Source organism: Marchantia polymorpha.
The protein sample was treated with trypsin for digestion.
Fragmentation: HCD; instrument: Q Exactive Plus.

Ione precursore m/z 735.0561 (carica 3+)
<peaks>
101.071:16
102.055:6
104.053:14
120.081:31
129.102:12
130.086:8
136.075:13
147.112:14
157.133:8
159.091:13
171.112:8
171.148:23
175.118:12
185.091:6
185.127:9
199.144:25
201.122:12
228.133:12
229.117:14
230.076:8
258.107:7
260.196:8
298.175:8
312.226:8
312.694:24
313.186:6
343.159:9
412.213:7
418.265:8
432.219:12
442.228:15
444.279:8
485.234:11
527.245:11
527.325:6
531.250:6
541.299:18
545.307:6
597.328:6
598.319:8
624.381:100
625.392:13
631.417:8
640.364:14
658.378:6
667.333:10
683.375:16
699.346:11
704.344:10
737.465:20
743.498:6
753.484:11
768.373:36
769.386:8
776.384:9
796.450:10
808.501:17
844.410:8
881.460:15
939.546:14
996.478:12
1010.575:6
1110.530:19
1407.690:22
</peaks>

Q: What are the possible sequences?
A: {"VVLAANDLPSINDITYDELK": 0.99}

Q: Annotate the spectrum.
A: 768.37 (y6), 199.14 (b2), 171.15 (a2), 1407.69 (y12), 1110.53 (y9), 683.38 (b7), 881.46 (y7), 147.11 (y1), 136.08 (immonium Y), 996.48 (y8), 129.10 (y1-H2O), 527.25 (int PSIND), 667.33 (y5), 704.34 (y12²⁺), 796.45 (b8), 343.16 (int NDL), 298.18 (int LPS), 130.09 (y1-NH3), 312.23 (b3), 260.20 (y2), 102.06 (immonium E)

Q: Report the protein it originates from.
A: Damage-control phosphatase ARMT1-like metal-binding domain-containing protein (AXG93_4542s1360, A0A176W2C0), residues 325 to 344.

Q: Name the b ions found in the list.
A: b2, b3, b7 and b8.

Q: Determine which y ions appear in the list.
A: y1, y2, y5, y6, y7, y8, y9 and y12.

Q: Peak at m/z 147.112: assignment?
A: m/z 147.112 is assigned as y1, that is, the last residue (K), charge 1+.